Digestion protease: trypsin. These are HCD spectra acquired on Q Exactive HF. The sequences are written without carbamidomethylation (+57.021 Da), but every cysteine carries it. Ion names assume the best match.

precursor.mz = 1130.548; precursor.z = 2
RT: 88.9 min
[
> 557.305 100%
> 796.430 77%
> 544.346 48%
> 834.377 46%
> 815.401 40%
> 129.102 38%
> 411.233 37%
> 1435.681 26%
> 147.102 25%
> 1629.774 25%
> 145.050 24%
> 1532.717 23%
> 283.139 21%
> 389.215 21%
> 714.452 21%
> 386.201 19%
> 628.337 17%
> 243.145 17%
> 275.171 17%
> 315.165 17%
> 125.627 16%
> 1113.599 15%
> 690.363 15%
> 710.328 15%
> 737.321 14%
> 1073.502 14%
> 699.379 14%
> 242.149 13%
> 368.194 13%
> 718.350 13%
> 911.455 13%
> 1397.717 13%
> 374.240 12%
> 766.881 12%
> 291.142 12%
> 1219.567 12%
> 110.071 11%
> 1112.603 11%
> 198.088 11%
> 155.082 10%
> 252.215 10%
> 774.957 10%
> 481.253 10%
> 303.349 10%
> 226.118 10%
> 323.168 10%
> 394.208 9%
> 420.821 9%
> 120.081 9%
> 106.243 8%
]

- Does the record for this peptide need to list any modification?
  Modifications to report: none.

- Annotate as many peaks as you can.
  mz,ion
275.171,y2 +KQ
389.215,y3 +N
557.305,y5 +PA
628.337,y6 +A
699.379,y7 +A
796.430,y8 +P
911.455,y9 +D
1435.681,y14
718.350,y14²⁺
766.881,y15²⁺ +P
1629.774,y16 +P
815.401,y16²⁺
315.165,b4
386.201,b5 +A
198.088,b3-H2O
368.194,b5-H2O
710.328,b9-H2O
155.082,int. GP
226.118,int. PQ
242.149,int. AVA
243.145,int. NK
283.139,int. PAN
323.168,int. PPQ
394.208,int. PPQA
411.233,int. PANK

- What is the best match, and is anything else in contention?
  {"GSAVAMGGPPPPQAMDPAAPANKQ": "high, 99%"}

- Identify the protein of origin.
  Detergent resistant membrane protein-2 (Q1ALD6), residues 128 to 151; the same sequence is also encoded elsewhere (other genes: 1).